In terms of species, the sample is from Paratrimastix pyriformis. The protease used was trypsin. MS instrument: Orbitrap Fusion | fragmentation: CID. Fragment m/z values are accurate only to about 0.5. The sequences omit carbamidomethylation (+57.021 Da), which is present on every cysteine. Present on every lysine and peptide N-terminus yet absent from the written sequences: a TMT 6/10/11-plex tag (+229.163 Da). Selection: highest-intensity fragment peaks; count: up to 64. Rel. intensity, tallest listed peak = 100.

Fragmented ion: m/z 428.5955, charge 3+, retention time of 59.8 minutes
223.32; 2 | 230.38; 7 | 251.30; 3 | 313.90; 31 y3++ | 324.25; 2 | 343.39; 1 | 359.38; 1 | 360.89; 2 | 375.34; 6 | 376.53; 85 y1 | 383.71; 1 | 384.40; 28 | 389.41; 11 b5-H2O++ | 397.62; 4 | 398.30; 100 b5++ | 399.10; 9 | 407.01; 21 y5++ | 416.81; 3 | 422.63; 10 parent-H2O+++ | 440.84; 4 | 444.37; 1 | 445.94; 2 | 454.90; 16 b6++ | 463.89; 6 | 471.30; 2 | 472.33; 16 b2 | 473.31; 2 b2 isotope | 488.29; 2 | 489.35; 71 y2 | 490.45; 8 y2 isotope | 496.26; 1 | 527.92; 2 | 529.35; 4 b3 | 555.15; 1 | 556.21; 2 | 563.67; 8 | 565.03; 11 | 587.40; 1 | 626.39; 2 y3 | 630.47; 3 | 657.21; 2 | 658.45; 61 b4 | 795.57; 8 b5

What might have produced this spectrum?
LEGEHLK
How sure: 0.99

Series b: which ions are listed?
b2, b3, b4, b5 and b6.

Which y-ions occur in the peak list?
y1, y2, y3 and y5.

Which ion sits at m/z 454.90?
At m/z 454.90: b6++, corresponding to the first 6 residues (LEGEHL), charge 2+.